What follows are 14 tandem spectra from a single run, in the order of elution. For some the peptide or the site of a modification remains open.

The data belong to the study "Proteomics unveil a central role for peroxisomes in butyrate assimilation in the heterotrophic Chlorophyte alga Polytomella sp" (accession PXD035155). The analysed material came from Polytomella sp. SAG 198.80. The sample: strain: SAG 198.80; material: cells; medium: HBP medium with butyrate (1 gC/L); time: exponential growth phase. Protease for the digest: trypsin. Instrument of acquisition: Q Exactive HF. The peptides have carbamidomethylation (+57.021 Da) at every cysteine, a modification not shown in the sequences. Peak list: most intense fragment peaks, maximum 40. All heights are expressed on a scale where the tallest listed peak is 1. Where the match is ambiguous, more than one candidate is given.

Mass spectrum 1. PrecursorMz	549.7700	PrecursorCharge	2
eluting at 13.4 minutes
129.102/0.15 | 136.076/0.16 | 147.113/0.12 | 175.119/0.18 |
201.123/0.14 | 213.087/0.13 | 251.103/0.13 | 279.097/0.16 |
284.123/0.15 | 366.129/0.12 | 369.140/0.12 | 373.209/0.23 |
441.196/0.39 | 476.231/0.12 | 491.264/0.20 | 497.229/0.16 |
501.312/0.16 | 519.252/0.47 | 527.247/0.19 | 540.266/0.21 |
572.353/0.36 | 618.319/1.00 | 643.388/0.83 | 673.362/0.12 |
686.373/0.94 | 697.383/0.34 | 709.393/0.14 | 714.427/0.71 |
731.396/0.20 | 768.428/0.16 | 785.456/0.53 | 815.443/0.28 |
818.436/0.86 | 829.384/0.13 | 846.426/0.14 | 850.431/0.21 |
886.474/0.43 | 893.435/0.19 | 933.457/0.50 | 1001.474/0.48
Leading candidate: PDAEPIDDVK, probability 99%
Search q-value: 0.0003
Matched peaks:
ion	m/z
y1-H2O	129.102
y1	147.113
b2	213.087
b3	284.123
y4	476.231
y6	686.373
y9	1001.474

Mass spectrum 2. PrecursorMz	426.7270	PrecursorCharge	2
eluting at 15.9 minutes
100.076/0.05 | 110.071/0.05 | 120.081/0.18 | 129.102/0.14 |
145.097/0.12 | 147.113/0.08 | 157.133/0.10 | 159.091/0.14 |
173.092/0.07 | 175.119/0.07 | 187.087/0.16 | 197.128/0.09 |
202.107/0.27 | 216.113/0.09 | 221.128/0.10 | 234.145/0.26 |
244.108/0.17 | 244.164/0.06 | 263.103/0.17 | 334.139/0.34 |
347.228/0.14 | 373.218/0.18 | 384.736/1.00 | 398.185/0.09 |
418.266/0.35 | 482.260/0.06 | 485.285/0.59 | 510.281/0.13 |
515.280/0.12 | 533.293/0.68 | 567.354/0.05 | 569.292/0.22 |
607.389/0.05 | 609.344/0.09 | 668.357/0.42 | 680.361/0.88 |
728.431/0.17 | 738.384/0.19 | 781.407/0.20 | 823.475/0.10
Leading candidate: ATFDALSK, probability 99%
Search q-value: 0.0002
Matched peaks:
ion	m/z
immonium F	120.081
y1-H2O	129.102
a2	145.097
y1	147.113
b2	173.092
y2	234.145
int. FDA	334.139
y3	347.228
y4	418.266
y5-H2O	515.280
y5	533.293
y6	680.361
y7	781.407

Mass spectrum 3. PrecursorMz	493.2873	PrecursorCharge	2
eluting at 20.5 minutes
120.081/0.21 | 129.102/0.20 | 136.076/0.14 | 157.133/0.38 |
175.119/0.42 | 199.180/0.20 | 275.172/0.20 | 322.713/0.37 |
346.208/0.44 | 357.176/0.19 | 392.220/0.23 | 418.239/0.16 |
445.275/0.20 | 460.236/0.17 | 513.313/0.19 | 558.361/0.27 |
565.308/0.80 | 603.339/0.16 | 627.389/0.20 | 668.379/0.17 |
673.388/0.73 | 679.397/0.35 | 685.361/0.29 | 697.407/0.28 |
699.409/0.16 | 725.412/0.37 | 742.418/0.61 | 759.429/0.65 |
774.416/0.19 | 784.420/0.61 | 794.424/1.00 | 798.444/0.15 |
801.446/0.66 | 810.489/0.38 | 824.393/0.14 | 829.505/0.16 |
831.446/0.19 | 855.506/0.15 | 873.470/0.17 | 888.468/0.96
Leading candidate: ALQDLVAAGK, probability 99%
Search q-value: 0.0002
Matched peaks:
ion	m/z
y1-H2O	129.102
a2	157.133
y3	275.172
y4	346.208
int. LQD	357.176
y8-H2O(2+)	392.220
y5	445.275
y6	558.361
y7	673.388
y8-NH3	784.420
y8	801.446

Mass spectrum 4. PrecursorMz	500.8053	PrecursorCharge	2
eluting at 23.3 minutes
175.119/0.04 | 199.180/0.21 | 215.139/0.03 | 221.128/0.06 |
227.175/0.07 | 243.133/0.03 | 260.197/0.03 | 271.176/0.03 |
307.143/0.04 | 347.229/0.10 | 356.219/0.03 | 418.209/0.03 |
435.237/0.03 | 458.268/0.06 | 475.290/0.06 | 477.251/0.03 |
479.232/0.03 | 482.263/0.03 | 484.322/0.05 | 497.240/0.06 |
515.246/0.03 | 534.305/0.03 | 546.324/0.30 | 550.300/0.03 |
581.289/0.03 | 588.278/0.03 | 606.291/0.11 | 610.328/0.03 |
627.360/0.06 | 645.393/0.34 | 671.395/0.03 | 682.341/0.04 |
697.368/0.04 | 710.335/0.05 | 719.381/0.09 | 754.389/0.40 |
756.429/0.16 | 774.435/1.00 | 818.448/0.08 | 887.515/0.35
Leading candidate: LLEVAQSLK, probability 99%
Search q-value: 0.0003
Matched peaks:
ion	m/z
a2	199.180
int. LE-CO	215.139
b2	227.175
int. LE	243.133
y2	260.197
y3	347.229
b3	356.219
y4	475.290
y5	546.324
y6	645.393
y7-H2O	756.429
y7	774.435
y8	887.515

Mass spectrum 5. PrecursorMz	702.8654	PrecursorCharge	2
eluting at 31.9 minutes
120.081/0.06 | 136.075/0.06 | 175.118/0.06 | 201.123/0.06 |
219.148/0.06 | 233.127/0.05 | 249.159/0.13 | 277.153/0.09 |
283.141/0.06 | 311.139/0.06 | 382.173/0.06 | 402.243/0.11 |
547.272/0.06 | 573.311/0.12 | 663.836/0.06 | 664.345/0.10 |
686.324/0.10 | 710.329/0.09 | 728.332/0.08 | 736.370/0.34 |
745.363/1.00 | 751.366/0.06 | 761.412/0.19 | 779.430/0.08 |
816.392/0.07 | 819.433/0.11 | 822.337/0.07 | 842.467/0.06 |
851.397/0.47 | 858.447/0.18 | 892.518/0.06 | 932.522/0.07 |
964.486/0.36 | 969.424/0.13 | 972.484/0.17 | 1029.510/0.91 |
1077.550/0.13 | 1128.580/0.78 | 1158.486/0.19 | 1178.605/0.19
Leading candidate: IYVGNLPMDVQR, probability 99%
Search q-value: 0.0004
Matched peaks:
ion	m/z
immonium Y	136.075
y1	175.118
a2	249.159
b2	277.153
y3	402.243
y6-NH3	728.332
y6	745.363
y7	858.447
y8	972.484
y9	1029.510
y10	1128.580

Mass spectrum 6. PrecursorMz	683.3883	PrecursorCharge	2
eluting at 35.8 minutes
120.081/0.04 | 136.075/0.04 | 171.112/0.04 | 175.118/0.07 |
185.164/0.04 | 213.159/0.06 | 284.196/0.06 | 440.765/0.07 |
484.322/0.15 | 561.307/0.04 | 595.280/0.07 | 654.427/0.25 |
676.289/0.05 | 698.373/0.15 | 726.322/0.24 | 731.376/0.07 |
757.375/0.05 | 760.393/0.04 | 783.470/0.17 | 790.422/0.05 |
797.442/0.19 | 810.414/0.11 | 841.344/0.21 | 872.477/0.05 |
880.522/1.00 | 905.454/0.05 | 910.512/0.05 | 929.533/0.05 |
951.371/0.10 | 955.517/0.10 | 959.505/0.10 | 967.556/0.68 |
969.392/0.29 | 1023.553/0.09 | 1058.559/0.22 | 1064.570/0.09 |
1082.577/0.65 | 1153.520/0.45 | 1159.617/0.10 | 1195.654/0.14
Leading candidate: VALDSPEGLPLVR, probability 99%
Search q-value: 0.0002
Matched peaks:
ion	m/z
b2	171.112
y1	175.118
int. LV-CO	185.164
int. LV	213.159
b3	284.196
y8(2+)	440.765
y4	484.322
y6	654.427
y7	783.470
y8	880.522
y9	967.556
y10-H2O	1064.570
y10	1082.577
y11	1195.654

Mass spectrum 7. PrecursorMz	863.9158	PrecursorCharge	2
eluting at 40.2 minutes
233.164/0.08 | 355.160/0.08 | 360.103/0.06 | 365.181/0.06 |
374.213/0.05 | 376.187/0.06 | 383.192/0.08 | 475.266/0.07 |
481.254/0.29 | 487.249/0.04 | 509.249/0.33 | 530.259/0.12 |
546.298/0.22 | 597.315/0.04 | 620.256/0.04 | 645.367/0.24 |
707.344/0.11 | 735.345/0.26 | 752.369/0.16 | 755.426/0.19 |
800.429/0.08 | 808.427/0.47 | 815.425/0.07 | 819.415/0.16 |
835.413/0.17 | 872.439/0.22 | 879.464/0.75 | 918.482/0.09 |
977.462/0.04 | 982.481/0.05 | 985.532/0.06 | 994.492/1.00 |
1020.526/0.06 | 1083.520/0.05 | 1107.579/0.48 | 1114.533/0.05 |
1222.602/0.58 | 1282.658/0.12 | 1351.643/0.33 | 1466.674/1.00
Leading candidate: LFDEDLDAYVATAQR, probability 99%
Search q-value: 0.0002
Matched peaks:
ion	m/z
a2	233.164
int. DED	360.103
y3	374.213
b3	376.187
y4	475.266
y5	546.298
b5	620.256
y6	645.367
y7	808.427
y8	879.464
y9-NH3	977.462
y9	994.492
y10	1107.579
y11	1222.602
y12	1351.643
y13	1466.674

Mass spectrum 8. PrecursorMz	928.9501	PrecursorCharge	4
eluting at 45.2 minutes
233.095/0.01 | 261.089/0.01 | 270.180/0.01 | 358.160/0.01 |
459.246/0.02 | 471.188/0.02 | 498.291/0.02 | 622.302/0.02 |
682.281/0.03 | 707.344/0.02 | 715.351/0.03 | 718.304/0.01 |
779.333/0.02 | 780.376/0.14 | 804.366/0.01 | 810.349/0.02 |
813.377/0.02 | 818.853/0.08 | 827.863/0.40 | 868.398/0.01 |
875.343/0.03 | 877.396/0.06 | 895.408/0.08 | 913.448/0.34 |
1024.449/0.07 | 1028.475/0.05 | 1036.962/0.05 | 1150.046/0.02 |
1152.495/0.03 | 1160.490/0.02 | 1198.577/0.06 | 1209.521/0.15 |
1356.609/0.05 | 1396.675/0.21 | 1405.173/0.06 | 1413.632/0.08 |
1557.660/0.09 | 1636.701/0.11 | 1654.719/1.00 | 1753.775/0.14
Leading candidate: GMLEDLSSAPAGSVVLLHGCAHNPTGIDPTPEQWR, probability 60%
Matched peaks:
ion	m/z
int. LED	358.160
y5	715.351
y7	913.448
y8	1028.475
y18(2+)	1036.962
y20(2+)	1150.046
y10	1198.577
y12	1396.675
y26(2+)	1405.173

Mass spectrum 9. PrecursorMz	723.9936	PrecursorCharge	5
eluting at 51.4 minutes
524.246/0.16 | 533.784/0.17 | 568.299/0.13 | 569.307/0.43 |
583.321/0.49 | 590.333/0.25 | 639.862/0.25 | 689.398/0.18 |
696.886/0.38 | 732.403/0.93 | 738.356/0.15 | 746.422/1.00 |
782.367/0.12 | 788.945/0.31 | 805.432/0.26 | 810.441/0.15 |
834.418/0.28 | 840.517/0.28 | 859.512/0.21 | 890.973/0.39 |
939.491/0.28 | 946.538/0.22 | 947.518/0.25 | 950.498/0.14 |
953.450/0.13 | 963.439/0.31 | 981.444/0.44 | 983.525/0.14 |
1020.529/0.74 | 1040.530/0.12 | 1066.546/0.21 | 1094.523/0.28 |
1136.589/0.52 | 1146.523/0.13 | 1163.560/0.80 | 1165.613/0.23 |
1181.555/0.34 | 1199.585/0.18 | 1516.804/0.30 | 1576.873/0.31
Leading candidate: SKIPEHVFQVINALPTSTHPMTQLSIGVMALQK, probability 90%
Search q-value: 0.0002
Matched peaks:
ion	m/z
int. PTSTH	524.246
b9(2+)	533.784
b10(2+)	583.321
y5	590.333
b11(2+)	639.862
y6	689.398
b12(2+)	696.886
b13(2+)	732.403
int. PEHVFQ	738.356
y7	746.422
b14(2+)	788.945
y8	859.512
y9	946.538
y19(2+)	1020.529
y14	1516.804
b14	1576.873

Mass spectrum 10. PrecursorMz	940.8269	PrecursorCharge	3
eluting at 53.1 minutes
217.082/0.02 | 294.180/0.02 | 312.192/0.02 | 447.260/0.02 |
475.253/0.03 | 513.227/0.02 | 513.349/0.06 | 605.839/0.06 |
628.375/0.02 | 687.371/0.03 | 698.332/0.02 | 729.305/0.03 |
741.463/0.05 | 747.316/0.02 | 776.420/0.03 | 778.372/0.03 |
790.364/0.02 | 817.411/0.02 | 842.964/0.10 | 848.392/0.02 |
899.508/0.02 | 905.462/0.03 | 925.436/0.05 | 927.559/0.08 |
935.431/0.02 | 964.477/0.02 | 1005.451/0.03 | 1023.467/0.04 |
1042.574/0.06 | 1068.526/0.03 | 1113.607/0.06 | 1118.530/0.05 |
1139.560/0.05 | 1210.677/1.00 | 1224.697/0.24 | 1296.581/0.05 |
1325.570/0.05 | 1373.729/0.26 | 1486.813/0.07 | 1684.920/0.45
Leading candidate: SEISDNTIYLPTLYPADSVLDIKPR, probability 99%
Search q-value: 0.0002
Matched peaks:
ion	m/z
b2	217.082
int. LPT-H2O	294.180
int. LPT	312.192
int. YLPT	475.253
y4	513.349
y11(2+)	605.839
y5	628.375
y12(2+)	687.371
b7-H2O	729.305
y6	741.463
b7	747.316
y15(2+)	842.964
y16(2+)	899.508
y8	927.559
b9-H2O	1005.451
b9	1023.467
y9	1042.574
y10	1113.607
b10-H2O	1118.530
y11	1210.677
y12	1373.729
y13	1486.813
y15	1684.920

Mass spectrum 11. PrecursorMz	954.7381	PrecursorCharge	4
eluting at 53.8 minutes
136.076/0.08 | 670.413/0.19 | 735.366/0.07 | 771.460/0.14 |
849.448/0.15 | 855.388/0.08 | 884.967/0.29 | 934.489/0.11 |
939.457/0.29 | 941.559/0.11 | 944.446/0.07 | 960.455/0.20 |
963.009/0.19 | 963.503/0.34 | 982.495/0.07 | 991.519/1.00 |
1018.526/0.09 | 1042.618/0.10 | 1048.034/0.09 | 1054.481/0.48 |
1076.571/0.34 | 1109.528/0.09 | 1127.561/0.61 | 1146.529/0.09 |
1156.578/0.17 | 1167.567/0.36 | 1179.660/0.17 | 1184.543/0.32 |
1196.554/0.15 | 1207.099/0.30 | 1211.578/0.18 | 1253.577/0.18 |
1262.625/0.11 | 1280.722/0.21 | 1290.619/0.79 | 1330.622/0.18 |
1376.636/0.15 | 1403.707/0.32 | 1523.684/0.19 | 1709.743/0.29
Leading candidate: KIELYSTEYYITCGLGGVASCGLTHTAVTPLDVVK, probability 90%
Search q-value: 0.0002
Matched peaks:
ion	m/z
immonium Y	136.076
y6	670.413
y7	771.460
y16(2+)	849.448
y17(2+)	884.967
y18(2+)	934.489
y9	941.559
y19(2+)	963.009
y19(2+)+i	963.503
y20(2+)	991.519
y10	1042.618
y22(2+)	1076.571
b9	1127.561
y23(2+)	1156.578
y11	1179.660
y24(2+)	1207.099
a10	1262.625
y12	1280.722
b10	1290.619
b11	1403.707
Apparently also in the isolation window: YLSENADKGAFFGGAYLDGFDAAFSPK, charge 3, m/z 953.45; its peaks: y7 735.366, y9 939.457, y10 1054.481, y11 1167.567, b11 1196.554, y12 1330.622

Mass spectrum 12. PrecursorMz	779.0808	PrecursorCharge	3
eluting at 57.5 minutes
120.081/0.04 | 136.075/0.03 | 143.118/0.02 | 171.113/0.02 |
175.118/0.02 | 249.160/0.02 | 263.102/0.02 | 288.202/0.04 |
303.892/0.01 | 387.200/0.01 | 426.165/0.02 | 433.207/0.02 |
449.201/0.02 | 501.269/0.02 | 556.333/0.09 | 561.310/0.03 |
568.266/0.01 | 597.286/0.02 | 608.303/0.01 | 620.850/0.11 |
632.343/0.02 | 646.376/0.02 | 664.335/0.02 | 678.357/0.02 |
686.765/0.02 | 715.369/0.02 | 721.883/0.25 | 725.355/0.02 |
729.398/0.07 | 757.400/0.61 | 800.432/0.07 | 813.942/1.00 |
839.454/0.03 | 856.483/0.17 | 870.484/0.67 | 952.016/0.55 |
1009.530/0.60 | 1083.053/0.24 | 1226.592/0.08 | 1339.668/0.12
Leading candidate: GLFDYLIASDEVRPLSAAELR, probability 99%
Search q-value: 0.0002
Matched peaks:
ion	m/z
immonium F	120.081
immonium Y	136.075
a2	143.118
b2	171.113
y1	175.118
int. FD	263.102
y2	288.202
int. FDY	426.165
b4	433.207
y10(2+)	556.333
y11(2+)	620.850
y13(2+)	721.883
y14(2+)	757.400
y15(2+)	813.942
y8-NH3	839.454
y8	856.483
y16(2+)	870.484
y17(2+)	952.016
y18(2+)	1009.530
y19(2+)	1083.053

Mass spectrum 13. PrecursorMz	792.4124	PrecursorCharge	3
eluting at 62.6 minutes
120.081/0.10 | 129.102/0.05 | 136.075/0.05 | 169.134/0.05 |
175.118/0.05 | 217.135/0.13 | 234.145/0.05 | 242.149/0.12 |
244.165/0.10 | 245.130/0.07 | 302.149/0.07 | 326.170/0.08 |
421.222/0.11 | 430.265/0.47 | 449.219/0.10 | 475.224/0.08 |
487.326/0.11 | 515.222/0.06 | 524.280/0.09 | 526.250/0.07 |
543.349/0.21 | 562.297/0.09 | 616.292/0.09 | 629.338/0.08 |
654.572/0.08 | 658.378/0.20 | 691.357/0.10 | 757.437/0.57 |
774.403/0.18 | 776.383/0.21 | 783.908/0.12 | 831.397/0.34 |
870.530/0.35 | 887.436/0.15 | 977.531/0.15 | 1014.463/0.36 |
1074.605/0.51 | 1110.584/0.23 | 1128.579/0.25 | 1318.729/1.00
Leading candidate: IMETLENPEPFGFIVDLPVSK, probability 99%
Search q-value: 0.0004
Matched peaks:
ion	m/z
immonium F	120.081
y1-H2O	129.102
a2	217.135
y2	234.145
b2	245.130
int. PFG	302.149
int. DLP	326.170
y4	430.265
int. PFGF	449.219
b4	475.224
y5	543.349
int. PFGFI	562.297
y6	658.378
y7	757.437
b7	831.397
y8	870.530
y10	1074.605
y12	1318.729

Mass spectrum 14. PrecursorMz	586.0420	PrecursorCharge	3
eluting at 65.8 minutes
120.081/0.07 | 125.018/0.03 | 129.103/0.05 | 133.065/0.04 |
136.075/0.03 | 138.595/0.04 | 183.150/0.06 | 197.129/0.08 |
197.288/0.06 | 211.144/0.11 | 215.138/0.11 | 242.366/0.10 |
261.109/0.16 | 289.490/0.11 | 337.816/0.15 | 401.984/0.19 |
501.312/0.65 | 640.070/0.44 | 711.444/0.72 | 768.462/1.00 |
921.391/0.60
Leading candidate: IEPLLPVLLGPLVINR, probability 60%
Matched peaks:
ion	m/z
int. PL-CO	183.150
int. PV	197.129
int. PL	211.144
a2	215.138
y4	501.312
y6	711.444
y7	768.462